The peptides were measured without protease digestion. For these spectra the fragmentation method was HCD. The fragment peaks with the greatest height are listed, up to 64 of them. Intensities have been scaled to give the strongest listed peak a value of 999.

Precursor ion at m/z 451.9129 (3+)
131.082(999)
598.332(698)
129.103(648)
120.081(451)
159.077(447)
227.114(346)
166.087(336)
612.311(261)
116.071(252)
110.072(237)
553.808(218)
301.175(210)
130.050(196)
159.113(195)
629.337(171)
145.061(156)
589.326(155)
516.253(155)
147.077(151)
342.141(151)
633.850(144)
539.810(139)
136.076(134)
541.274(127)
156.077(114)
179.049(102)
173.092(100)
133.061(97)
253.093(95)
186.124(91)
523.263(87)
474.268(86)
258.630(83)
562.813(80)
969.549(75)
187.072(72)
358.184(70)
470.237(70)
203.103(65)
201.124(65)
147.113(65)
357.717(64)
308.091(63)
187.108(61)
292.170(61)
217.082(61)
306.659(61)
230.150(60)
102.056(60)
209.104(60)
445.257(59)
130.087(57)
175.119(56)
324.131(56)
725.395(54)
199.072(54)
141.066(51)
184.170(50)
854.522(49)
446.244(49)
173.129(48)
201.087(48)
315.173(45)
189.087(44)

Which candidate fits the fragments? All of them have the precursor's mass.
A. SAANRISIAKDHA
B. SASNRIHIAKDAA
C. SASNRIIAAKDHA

Candidate C, SASNRIIAAKDHA.

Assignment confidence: 99%
Marked peaks: y2 +HA at 227.114, y3 +D at 342.141, y4 +K at 470.237, y5 +A at 541.274, y6 +A at 612.311, y6++ at 306.659, y7 +I at 725.395, y11++ at 598.332, y12++ +A at 633.850, b2 +SA at 159.077, b5 +SNR at 516.253, b5++ at 258.630, b6 +I at 629.337, b6++ at 315.173, y2-H2O at 209.104, y3-H2O at 324.131, y5-H2O at 523.263, y11-H2O++ at 589.326, b2-H2O at 141.066, a2 at 131.082, int DH at 253.093, int SNR at 358.184, imm. H at 110.072